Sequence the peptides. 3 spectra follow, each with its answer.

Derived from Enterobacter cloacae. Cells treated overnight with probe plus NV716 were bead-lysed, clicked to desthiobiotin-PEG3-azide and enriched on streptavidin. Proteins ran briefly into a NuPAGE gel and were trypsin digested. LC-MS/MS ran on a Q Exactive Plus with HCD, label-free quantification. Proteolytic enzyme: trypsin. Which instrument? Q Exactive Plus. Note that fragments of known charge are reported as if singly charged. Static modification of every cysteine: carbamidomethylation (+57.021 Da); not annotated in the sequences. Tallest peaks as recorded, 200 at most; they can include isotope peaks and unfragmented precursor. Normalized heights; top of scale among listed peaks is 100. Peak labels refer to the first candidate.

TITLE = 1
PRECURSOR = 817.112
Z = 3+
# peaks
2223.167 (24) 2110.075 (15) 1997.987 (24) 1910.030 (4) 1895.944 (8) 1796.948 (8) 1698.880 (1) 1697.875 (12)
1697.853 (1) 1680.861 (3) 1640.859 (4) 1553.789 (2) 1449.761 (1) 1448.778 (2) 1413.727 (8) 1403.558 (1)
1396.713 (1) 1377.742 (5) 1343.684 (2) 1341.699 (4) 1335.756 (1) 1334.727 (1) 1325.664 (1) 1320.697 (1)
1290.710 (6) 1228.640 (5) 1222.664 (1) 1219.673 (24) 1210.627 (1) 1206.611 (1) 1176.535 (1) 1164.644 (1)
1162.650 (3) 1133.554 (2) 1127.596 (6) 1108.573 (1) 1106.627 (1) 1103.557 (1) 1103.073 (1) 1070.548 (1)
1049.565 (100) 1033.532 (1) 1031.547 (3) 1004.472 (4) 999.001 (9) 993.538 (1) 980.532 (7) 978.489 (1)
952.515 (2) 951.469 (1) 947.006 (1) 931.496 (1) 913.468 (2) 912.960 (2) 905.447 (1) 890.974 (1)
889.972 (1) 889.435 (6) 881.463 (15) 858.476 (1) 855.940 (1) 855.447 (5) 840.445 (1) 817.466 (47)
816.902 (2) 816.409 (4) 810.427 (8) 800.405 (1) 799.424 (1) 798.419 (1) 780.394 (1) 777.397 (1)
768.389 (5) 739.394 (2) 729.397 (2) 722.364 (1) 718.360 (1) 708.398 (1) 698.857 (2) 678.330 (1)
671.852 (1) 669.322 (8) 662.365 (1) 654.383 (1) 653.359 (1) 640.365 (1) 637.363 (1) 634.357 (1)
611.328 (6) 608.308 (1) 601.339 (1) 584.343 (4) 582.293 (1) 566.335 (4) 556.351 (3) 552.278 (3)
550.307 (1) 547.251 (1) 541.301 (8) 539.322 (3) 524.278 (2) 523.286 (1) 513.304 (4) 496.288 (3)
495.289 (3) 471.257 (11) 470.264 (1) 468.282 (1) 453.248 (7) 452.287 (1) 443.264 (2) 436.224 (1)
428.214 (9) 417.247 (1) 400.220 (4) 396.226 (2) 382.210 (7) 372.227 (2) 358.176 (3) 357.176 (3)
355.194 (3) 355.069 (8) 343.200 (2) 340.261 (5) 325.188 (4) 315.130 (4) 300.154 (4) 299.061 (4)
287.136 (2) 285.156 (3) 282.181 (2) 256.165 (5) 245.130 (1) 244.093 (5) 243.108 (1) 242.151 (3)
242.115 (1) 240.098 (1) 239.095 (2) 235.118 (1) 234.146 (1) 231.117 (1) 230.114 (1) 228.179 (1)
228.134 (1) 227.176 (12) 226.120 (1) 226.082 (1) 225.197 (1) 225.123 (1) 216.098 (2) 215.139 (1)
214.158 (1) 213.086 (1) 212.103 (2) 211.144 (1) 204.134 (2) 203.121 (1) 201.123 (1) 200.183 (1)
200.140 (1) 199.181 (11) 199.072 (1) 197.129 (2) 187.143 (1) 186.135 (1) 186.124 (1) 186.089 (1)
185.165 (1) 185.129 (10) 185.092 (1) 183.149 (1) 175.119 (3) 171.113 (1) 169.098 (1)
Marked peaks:
175.119  y1 +R
601.339  y5
729.397  y7 +GA
889.435  y8 +C
1004.472  y9 +D
1553.789  y14
777.397  y14^2
855.447  y15^2 +R
912.960  y16^2 +D
1895.944  y17 +A
999.001  y18^2 +T
2110.075  y19 +L
2223.167  y20 +L
227.176  b2 +LI
340.261  b3 +L
768.389  y14-H2O^2
1103.073  y20-H2O^2
1103.557  y20-NH3^2
199.181  a2
243.108  internal GAN
200.183  a2+i
228.179  b2+i
913.468  y16^2+i
Top candidate: LILLTADRPPELIDCGANQAIR (confidence 0.99)
Chemical formula: C106H181N31O33S; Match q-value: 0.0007

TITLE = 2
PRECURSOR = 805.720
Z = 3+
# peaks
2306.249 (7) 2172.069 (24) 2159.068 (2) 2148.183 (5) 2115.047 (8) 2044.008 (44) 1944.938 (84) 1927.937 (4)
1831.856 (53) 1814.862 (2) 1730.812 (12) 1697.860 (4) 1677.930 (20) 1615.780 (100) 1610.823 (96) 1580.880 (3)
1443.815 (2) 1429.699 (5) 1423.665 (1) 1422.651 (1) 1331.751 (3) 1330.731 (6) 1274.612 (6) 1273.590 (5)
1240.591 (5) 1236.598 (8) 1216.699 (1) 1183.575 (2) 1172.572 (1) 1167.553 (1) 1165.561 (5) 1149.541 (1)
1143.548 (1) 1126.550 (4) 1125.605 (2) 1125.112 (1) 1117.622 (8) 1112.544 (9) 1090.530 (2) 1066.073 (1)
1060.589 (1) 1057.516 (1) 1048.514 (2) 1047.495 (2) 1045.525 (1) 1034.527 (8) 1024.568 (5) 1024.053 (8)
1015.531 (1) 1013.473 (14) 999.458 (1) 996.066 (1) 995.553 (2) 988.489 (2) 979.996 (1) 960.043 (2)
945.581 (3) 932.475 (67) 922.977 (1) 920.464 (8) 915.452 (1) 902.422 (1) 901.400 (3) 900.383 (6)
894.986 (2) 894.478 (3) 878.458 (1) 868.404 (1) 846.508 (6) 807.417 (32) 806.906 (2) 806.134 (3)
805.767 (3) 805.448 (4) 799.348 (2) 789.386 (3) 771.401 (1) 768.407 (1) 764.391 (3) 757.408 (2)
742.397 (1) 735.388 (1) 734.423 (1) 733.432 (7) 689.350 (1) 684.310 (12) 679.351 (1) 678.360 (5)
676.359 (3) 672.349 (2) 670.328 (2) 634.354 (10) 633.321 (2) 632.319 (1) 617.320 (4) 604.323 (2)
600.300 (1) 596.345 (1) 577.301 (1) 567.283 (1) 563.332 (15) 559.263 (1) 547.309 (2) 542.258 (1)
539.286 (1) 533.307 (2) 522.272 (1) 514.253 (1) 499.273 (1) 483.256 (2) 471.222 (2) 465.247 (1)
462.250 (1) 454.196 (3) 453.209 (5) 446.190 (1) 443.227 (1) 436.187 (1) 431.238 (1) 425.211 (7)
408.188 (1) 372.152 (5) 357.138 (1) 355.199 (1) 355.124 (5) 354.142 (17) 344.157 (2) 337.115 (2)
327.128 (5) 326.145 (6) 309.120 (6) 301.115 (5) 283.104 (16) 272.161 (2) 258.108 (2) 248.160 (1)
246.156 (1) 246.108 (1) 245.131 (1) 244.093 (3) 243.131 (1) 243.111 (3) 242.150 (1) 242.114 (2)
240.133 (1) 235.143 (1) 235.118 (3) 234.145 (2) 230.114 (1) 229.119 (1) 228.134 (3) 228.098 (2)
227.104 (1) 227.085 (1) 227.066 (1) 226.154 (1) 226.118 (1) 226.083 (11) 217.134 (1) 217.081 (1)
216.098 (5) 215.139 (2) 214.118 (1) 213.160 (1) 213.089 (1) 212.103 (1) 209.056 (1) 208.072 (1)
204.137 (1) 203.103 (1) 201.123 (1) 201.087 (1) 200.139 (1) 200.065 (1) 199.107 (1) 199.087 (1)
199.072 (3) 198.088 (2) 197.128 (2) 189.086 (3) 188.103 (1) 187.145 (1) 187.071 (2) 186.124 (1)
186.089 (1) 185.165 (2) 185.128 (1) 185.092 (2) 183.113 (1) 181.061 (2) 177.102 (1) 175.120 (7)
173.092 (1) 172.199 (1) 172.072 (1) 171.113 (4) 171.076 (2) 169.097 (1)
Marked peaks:
175.120  y1 +R
431.238  y3 +QQ
617.320  y4 +W
764.391  y5 +F
932.475  y7 +PA
1047.495  y8 +D
1273.590  y10 +PE
1429.699  y11 +R
1615.780  y12 +W
1730.812  y13 +D
1831.856  y14 +T
1944.938  y15 +I
2044.008  y16 +V
2115.047  y17 +A
2172.069  y18 +G
1143.548  y19^2 +N
244.093  b2 +EN
301.115  b3 +G
372.152  b4 +A
471.222  b5 +V
915.452  y7-NH3
226.083  b2-H2O
227.066  b2-NH3
283.104  b3-H2O
354.142  b4-H2O
355.124  b4-NH3
453.209  b5-H2O
454.196  b5-NH3
567.283  b6-NH3
216.098  a2
344.157  a4
443.227  a5
169.097  internal PA
171.113  internal AV
172.072  internal NG
185.092  internal DP-CO
185.165  internal VI-CO
187.145  internal IT-CO
189.086  internal TD-CO
197.128  internal IT-H2O
199.072  internal TD-H2O
199.107  internal PE-CO
213.089  internal DP
213.160  internal VI
215.139  internal IT
217.081  internal TD
227.104  internal PE
228.134  internal GAV
243.111  internal NGA
559.263  internal TDWR
Top candidate: ENGAVITDWRPEDPAFWQQR (confidence 0.99)
Chemical formula: C108H155N31O33; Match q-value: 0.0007

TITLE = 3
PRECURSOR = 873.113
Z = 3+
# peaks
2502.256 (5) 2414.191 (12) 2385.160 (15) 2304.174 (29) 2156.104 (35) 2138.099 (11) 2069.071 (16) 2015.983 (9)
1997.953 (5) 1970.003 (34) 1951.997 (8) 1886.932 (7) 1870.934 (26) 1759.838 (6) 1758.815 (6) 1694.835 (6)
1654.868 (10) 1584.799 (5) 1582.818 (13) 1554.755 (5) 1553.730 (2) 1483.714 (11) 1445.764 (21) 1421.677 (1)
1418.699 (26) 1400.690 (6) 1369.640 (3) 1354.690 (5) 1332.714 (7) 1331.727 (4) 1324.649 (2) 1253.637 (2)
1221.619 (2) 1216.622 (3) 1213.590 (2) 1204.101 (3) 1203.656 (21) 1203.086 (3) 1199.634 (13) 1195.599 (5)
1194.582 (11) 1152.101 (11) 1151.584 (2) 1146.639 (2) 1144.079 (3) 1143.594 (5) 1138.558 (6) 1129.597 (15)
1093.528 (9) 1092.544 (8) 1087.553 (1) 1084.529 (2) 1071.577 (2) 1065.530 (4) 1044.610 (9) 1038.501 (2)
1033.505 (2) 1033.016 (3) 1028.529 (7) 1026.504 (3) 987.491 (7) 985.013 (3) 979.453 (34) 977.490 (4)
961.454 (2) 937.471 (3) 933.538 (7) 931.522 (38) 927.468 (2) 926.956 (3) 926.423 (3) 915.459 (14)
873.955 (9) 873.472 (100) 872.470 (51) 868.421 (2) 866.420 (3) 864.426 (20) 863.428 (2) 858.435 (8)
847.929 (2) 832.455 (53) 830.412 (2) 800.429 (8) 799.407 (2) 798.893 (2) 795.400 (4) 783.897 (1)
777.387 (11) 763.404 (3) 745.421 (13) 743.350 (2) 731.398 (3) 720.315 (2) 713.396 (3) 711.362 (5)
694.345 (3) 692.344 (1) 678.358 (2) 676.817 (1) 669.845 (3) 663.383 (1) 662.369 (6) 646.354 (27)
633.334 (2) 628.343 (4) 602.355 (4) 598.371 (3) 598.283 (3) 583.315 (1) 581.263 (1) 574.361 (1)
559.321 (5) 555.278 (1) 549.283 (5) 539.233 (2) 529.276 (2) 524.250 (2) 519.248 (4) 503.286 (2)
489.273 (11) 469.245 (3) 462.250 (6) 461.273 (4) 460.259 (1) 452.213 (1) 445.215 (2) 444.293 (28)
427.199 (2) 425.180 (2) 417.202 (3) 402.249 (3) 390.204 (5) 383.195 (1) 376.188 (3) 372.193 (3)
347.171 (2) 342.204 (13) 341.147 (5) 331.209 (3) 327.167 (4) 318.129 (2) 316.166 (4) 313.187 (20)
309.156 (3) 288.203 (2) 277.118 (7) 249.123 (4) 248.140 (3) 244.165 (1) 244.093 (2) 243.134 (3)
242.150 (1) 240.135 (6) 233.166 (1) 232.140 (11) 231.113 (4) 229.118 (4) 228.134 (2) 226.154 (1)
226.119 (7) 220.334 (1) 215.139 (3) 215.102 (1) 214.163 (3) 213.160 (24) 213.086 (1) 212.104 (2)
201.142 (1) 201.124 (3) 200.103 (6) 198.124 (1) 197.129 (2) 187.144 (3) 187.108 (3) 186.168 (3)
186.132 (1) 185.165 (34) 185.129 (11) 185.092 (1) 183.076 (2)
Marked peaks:
232.140  y2 +GR
331.209  y3 +V
402.249  y4 +A
549.283  y5 +M(ox)
662.369  y6 +L
777.387  y7 +D
864.426  y8 +S
979.453  y9 +D
1092.544  y10 +L
1418.699  y13 +PQT
1758.815  y16 +PDQ
1886.932  y17 +K
2015.983  y18 +E
1138.558  y20^2 +FI
1203.086  y21^2 +E
213.160  b2 +IV
342.204  b3 +E
489.273  b4 +F
602.355  b5 +I
731.398  b6 +E
1071.577  b9 +KPD
1199.634  b10 +Q
763.404  b13^2 +PQT
2069.071  b18
1144.079  b20^2 +M(ox)A
598.371  y6-CH4SO
800.429  y8-CH4SO
915.459  y9-CH4SO
961.454  y9-H2O
1354.690  y13-CH4SO
1400.690  y13-H2O
1694.835  y16-CH4SO
1997.953  y18-H2O
1194.582  y21-NH3^2
713.396  b6-H2O
1026.504  b18-NH3^2
1213.590  b22-NH3^2
185.165  a2
574.361  a5
228.134  internal AVG
309.156  internal PQT-H2O
327.167  internal PQT
341.147  internal PDQ
372.193  internal EFI-H2O
376.188  internal VEF
390.204  internal EFI
417.202  internal TLDS
469.245  internal KPDQ
519.248  internal EFIE
555.278  internal PQTLD
186.168  a2+i
214.163  b2+i
Top candidate: IVEFIEKPDQPQTLDSDLM(ox)AVGR (confidence 0.99)
Chemical formula: C114H185N29O39S; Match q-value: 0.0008